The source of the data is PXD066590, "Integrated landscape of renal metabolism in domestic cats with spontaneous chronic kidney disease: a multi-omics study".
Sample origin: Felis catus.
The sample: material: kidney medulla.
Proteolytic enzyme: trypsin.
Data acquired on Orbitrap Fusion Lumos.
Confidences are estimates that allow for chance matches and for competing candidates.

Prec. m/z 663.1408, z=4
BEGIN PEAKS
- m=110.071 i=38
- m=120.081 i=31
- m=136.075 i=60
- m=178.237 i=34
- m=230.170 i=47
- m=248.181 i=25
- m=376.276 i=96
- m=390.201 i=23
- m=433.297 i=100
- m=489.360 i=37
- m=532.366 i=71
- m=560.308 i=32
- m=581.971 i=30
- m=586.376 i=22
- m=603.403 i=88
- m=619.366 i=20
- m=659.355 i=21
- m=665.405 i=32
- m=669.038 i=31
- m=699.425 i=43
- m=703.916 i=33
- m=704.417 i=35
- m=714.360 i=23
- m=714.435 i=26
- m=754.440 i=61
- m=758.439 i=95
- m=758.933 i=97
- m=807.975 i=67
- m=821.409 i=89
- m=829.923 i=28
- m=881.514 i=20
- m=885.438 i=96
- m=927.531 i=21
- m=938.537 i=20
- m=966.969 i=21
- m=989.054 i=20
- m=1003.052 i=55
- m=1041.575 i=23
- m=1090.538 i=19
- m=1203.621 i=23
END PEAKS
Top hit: (tmt)-NVLSLTDK(tmt)GEVFNELVGK(tmt)
Probability: 0.99
PTMs: a TMT 6/10/11-plex tag on the N-terminus, a TMT 6/10/11-plex tag on K8 and a TMT 6/10/11-plex tag on K18
Formula: C111[13C]12H204N25[15N]3O35
Theoretical neutral mass: 2648.5358 Da
Mass error: -0.6 ppm
Matched intensity: 37%
From protein: Integrin beta-1 (ITGB1, P53713)
Position in protein: 221-238
Organism: Felis catus
Ions assigned:
BEGIN PEAKS
- m=110.071 i=38 = unassigned
- m=120.081 i=31 = imm F
- m=136.075 i=60 = unassigned
- m=178.237 i=34 = unassigned
- m=230.170 i=47 = cleaved tag
- m=248.181 i=25 = unassigned
- m=376.276 i=96 = y1
- m=390.201 i=23 = unassigned
- m=433.297 i=100 = y2
- m=489.360 i=37 = unassigned
- m=532.366 i=71 = y3
- m=560.308 i=32 = unassigned
- m=581.971 i=30 = unassigned
- m=586.376 i=22 = unassigned
- m=603.403 i=88 = unassigned
- m=619.366 i=20 = unassigned
- m=659.355 i=21 = int DK(tmt)GE
- m=665.405 i=32 = b8 2+
- m=669.038 i=31 = unassigned
- m=699.425 i=43 = unassigned
- m=703.916 i=33 = unassigned
- m=704.417 i=35 = unassigned
- m=714.360 i=23 = unassigned
- m=714.435 i=26 = unassigned
- m=754.440 i=61 = unassigned
- m=758.439 i=95 = b10 2+
- m=758.933 i=97 = unassigned
- m=807.975 i=67 = b11 2+
- m=821.409 i=89 = unassigned
- m=829.923 i=28 = unassigned
- m=881.514 i=20 = b12 2+
- m=885.438 i=96 = unassigned
- m=927.531 i=21 = unassigned
- m=938.537 i=20 = b13 2+
- m=966.969 i=21 = unassigned
- m=989.054 i=20 = unassigned
- m=1003.052 i=55 = b14 2+
- m=1041.575 i=23 = unassigned
- m=1090.538 i=19 = unassigned
- m=1203.621 i=23 = unassigned
END PEAKS